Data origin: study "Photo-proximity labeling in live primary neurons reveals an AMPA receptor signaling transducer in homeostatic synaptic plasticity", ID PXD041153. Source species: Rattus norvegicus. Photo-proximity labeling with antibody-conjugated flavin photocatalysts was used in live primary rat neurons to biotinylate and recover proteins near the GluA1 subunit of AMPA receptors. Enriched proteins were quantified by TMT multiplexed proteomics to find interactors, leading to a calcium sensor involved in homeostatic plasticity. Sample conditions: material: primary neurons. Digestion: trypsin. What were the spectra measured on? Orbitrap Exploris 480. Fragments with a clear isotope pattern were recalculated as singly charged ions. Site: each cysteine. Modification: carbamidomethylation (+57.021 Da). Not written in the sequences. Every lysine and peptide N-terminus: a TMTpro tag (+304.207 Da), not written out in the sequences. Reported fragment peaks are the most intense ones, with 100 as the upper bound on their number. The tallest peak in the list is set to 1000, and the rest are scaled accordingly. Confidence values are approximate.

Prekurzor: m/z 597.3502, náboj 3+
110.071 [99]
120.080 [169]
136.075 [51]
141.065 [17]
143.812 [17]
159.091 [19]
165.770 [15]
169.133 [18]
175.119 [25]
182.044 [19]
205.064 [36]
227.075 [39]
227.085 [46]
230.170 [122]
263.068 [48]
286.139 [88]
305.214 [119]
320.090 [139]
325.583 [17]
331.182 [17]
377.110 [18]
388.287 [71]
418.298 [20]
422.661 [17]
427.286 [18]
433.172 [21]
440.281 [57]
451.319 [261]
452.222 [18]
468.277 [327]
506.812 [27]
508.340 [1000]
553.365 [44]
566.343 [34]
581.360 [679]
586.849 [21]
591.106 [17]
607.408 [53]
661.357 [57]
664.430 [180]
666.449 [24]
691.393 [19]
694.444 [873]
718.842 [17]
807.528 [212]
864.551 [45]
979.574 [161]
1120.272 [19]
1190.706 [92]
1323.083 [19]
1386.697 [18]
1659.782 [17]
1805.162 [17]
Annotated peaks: 451.319 (y1 +K); 508.340 (y2 +G); 607.408 (y3 +V); 664.430 (y4 +G); 468.277 (b1 +Y); 581.360 (b2 +I); 694.444 (b3 +I); 807.528 (b4 +I); 864.551 (b5 +G); 979.574 (b6 +D); 440.281 (a1); 553.365 (a2); 666.449 (a3); 205.064 (M(+15.99)G internal); 263.068 (DM(+15.99) internal); 286.139 (IGD internal); 320.090 (GDM(+15.99) internal); 377.110 (GDM(+15.99)G internal); 433.172 (IGDM(+15.99) internal); 136.075 (imm(Y)); 305.214 (whole tag)
Possible sequences: {"YIIIGDM(+15.99)GVGK": "99%"}
Modified residues: oxidation on M7
Molecular formula: C69[13C]14H138N14[15N]4O22S
Mass error: -1.0 ppm
Species: Rattus norvegicus